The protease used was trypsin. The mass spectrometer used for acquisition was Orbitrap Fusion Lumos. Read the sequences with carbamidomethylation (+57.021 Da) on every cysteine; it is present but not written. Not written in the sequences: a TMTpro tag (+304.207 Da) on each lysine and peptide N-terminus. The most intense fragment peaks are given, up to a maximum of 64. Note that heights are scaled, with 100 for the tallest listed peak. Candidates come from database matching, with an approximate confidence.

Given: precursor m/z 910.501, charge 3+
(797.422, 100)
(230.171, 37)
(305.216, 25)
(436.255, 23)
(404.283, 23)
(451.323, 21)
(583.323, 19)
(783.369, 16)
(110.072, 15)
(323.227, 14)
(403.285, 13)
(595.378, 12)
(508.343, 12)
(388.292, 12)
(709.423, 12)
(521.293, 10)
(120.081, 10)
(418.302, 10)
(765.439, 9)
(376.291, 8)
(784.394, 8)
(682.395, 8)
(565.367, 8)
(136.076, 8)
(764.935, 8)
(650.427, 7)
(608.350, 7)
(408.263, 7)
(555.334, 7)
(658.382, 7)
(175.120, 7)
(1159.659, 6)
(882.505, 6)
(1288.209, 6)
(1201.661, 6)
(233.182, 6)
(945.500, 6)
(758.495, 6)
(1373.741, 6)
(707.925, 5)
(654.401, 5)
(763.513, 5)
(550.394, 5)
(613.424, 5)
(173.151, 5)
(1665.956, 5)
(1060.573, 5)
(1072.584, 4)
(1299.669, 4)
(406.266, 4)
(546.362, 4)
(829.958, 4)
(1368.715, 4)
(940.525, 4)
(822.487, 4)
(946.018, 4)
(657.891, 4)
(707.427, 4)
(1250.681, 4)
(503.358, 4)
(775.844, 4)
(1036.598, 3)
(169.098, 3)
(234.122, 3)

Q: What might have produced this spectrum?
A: TDFDKVVDEYSLNSGK, 99%

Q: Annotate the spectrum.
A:
451.323	y1
508.343	y2
595.378	y3
709.423	y4
1072.584	y7
1201.661	y8
406.266	b1
521.293	b2
608.350	b5 2+
657.891	b6 2+
707.427	b7 2+
764.935	b8 2+
1299.669	y9-NH3
945.500	b11-H2O 2+
120.081	immonium F
136.076	immonium Y
305.216	intact tag
707.925	b7 2+ 13C
765.439	b8 2+ 13C